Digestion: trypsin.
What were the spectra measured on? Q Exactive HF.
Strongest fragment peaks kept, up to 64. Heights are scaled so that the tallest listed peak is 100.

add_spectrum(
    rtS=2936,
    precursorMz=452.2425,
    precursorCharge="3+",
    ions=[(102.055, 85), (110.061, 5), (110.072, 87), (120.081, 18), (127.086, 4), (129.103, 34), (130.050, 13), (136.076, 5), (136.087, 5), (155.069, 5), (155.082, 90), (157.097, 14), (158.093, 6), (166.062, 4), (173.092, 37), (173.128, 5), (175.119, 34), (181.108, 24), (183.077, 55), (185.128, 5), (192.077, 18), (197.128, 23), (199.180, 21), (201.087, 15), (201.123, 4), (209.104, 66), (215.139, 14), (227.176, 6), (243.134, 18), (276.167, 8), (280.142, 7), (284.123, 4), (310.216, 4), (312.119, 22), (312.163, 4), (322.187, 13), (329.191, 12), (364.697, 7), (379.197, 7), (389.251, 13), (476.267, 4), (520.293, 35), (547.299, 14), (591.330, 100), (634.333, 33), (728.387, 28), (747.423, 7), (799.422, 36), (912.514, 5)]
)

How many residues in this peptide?
It has 12 residues.

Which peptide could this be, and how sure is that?
EAELIAHAMLTR
Est. probability: 0.99
Alternative assignments: -

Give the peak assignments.
102.055 a1, 110.072 Imm-H, 158.093 y1-NH3, 173.092 a2, 175.119 y1, 181.108 AH-CO internal, 183.077 b2-H2O, 185.128 IA internal, 197.128 LT-H2O internal, 199.180 LI-CO internal, 201.087 b2, 209.104 AH internal, 215.139 LT internal, 227.176 LI internal, 243.134 EL internal, 276.167 y2, 280.142 AHA internal, 312.119 b3-H2O, 322.187 IAH internal, 364.697 y6++, 389.251 y3, 520.293 y4, 591.330 y5, 728.387 y6, 799.422 y7, 912.514 y8

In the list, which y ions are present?
y1, y2, y3, y4, y5, y6, y7 and y8.